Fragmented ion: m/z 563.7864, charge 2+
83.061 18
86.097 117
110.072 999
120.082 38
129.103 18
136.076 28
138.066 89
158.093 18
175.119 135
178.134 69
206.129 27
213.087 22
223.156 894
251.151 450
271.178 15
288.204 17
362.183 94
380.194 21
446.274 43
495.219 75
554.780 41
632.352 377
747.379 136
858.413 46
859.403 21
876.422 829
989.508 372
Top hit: HIEDWGTLR
Confidence: 0.99
Modified residues: none
Formula: C50H75N15O15
Monoisotopic mass: 1125.5567 Da
Backbone bonds with an ion: 7 of 8
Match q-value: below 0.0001
Organism: Photorhabdus laumondii
Fragment annotation: y1+ (175.12) | y2+ (288.20) | y4+ (446.27) | y5+ (632.35) | y6+ (747.38) | y7+ (876.42) | y8+ (989.51) | b2+ (251.15) | b3+ (380.19) | b4+ (495.22) | y1-NH3+ (158.09) | y2-NH3+ (271.18) | y7-H2O+ (858.41) | y7-NH3+ (859.40) | b3-H2O+ (362.18) | a2+ (223.16) | precursor-H2O++ (554.78) | imm L/I (86.10) | imm H (110.07)

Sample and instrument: Species sampled: Photorhabdus laumondii. Protease for the digest: trypsin. Instrument of acquisition: Q Exactive.